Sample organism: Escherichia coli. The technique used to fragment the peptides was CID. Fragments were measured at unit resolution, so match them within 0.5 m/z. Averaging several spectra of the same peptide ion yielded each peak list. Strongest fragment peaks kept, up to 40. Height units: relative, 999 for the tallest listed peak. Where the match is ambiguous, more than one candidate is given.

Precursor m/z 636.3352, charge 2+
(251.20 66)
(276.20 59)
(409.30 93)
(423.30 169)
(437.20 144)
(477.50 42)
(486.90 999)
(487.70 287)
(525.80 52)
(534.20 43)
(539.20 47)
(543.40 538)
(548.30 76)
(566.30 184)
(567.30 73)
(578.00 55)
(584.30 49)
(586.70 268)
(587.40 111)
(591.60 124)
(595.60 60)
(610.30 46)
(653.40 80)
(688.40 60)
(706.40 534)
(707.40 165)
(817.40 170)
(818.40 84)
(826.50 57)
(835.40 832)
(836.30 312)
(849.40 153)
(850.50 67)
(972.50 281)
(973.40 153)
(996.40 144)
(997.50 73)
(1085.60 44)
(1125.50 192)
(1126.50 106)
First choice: VSLHESPVFEK [0.99]
Modifications: none
Calculated monoisotopic mass: 1270.6558 Da
Intensity explained: 84%
From protein: Inner membrane metabolite transport protein YhjE (yhjE, P37643)
Protein's organism: Escherichia coli
Stretches of unproven order: P7-V8
Fragment ions: y2 = 276.20, y3 = 423.30, y6 = 706.40, y7 = 835.40, y8 = 972.50, y8^2 = 486.90, y9 = 1085.60, y9^2 = 543.40, y10^2 = 586.70, b4 = 437.20, b5 = 566.30, b6 = 653.40, b8 = 849.40, b9 = 996.40, b10 = 1125.50, y6-H2O = 688.40, y7-H2O = 817.40, b5-H2O = 548.30, a4 or y7-H2O^2 = 409.30, b5 iso1 = 567.30, y6 iso1 = 707.40, y7 iso1 = 836.30, b8 iso1 = 850.50, y8 iso1 = 973.40, b9 iso1 = 997.50, b10 iso1 = 1126.50